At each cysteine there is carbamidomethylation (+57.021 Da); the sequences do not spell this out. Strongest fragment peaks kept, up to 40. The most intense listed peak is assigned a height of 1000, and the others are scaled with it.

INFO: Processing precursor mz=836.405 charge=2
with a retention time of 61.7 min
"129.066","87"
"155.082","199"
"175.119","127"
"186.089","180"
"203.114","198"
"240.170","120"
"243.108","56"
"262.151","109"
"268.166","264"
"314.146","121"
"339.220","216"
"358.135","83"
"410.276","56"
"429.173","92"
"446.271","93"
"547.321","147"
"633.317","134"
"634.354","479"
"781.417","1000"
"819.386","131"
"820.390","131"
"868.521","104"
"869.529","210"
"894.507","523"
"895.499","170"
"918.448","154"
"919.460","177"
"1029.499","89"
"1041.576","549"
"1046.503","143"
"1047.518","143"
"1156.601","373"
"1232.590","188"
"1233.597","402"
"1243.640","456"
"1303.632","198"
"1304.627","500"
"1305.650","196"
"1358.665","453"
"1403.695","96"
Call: AGGQDSDFIFSTALSR
Confidence: secure
Protein match: histidine kinase (BruAb1_1642, Q57BM2)
Organism: Brucella abortus
Precursor neutral mass: 1670.795 Da
Fragment annotation:
175.119  y1
262.151  y2
446.271  y4
547.321  y5
634.354  y6
781.417  y7
894.507  y8
1041.576  y9
1156.601  y10
1243.640  y11
1358.665  y12
129.066  b2
186.089  b3
314.146  b4
429.173  b5
243.108  internal GGQ
358.135  internal GGQD
Probable co-eluting peptide: GPLVAWQVADISEER (2+), giving b2 155.082, b3 268.166, y5 633.317, y7 819.386, y10 1232.590, y11 1303.632

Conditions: The sample derives from Brucella abortus. Sample details: strain: 104-M; material: cells. The proteins were cleaved with trypsin. The data come from Q Exactive.